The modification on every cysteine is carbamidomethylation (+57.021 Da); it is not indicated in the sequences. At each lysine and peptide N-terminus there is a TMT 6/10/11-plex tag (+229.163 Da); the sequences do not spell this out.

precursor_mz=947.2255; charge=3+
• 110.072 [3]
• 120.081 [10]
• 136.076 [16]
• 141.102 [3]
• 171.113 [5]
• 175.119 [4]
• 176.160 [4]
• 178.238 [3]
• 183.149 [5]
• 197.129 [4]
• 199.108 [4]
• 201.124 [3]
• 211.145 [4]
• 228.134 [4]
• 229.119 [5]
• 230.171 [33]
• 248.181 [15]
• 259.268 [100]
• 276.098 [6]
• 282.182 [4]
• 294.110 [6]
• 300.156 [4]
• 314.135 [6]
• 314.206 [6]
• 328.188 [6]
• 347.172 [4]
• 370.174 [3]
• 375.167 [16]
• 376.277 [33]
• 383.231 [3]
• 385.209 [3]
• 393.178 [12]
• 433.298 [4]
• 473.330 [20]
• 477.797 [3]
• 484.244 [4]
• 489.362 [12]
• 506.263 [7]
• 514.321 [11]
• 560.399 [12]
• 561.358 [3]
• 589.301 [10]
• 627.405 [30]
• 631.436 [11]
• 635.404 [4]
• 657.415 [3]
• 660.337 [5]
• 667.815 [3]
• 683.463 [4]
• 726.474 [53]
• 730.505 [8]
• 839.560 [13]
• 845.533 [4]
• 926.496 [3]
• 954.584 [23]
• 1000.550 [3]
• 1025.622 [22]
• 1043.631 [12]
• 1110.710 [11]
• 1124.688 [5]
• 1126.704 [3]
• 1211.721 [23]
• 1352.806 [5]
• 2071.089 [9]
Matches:
#1 GVQLVLDAVLDYLPAPTDVAAIK (prob. 99%)
PTMs: only the fixed ones | Molecular formula: C126[13C]8H221N27[15N]2O37 | Theoretical neutral mass: 2838.6512 Da | Precursor mass error: +1.2 ppm | Bond coverage: 16 of 22 | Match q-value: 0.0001 | Protein match: Elongation factor G (fusA, P80868) | Protein's organism: Bacillus subtilis | Measured neutral mass: 2838.655 Da | Order taken from the database: G1-Q3, L10-D11, Y12-L13, P14-A15, P16-T17
Marked peaks:
136.08 → imm(Y)
171.11 → int(AV)
183.15 → int(LP-CO)
199.11 → int(PT)
201.12 → int(LD-CO)
211.15 → int(LP)
228.13 → int(VQ)
229.12 → int(LD)
230.17 → tag ion
282.18 → int(LPA)
300.16 → int(LDA)
314.14 → int(PTD)
328.19 → int(VLD)
376.28 → y1
484.24 → int(PTDVA)
489.36 → y2
514.32 → b3
560.40 → y3
627.41 → b4
631.44 → y4
726.47 → b5
730.51 → y5
839.56 → b6
845.53 → y6
954.58 → b7
1025.62 → b8
1043.63 → y8
1124.69 → b9
1211.72 → y10
1352.81 → b11

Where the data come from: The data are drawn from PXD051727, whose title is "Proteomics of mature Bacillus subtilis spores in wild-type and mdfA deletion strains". The sample was prepared from Bacillus subtilis PY79. Experimental condition: strain: PY79; material: mature spores; extract: high pH reversed-phase peptide fraction; fraction: 6. Digestion protease: trypsin. Instrument of acquisition: Orbitrap Fusion.